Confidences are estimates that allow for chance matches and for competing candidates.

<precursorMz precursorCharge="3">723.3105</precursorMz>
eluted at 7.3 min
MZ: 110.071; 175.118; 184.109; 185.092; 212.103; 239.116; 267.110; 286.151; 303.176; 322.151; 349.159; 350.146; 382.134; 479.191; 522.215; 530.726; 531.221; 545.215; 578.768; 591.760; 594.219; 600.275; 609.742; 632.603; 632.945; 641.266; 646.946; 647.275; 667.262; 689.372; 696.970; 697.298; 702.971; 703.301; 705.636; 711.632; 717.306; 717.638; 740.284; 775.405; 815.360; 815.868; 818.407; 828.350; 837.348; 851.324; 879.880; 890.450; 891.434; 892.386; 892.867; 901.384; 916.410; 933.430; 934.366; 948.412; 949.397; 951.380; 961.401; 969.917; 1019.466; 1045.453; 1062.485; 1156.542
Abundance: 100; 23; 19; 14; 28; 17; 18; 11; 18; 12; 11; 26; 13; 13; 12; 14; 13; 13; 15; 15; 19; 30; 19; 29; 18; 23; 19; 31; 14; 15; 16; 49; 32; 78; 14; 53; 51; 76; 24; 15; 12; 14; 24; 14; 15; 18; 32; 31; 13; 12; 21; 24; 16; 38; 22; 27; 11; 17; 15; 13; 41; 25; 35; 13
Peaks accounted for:
- 175.118: y1
- 303.176: y2
- 689.372: y5
- 818.407: y6
- 933.430: y7
- 1062.485: y8
- 600.275: y9++
- 901.384: y14++
- 969.917: y15++
- 646.946: y15+++
- 740.284: b6
- 286.151: y2-NH3
- 916.410: y7-NH3
- 1045.453: y8-NH3
- 591.760: y9-NH3++
- 828.350: y13-NH3++
- 892.386: y14-H2O++
- 892.867: y14-NH3++
- 961.401: y15-NH3++
- 212.103: b2-H2O
- 349.159: b3-H2O
- 350.146: b3-NH3
- 479.191: b4-NH3
- 594.219: b5-NH3
- 851.324: b7-NH3
- 951.380: b8-H2O
- 545.215: b9-NH3++
- 609.742: b10-NH3++
- 667.262: b11-NH3++
- 717.306: prec-H2O+++
- 717.638: prec-NH3+++
- 239.116: int. TH
- 267.110: int. HE
- 382.134: int. HED
- 110.071: imm H
- 647.275: y15+++ iso1
Candidates:
* QTHEDEQTHEDEQTR[Deamidated]QR | 0.90
PTMs: citrullination on R15; Formula: C84H130N30O38; Calculated mass: 2166.9162 Da; Precursor error: -3.0 ppm; Bond coverage: 10 of 16; Protein match: Repetin (RPTN, A0A3Q1M4I0); Residues: 1111-1127; Organism: Bos taurus; Measured neutral mass: 2166.910 Da; Order taken from the database: Q1-T2, E4-E6, Q7-T8, Q13-R15

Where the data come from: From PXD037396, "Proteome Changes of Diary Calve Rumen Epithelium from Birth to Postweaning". The sample material stems from Bos taurus. Experimental condition: strain: Holstein; material: rumen epithelium. Proteins were subjected to digestion with trypsin. The instrument in this experiment was Q Exactive HF; ions were fragmented by HCD.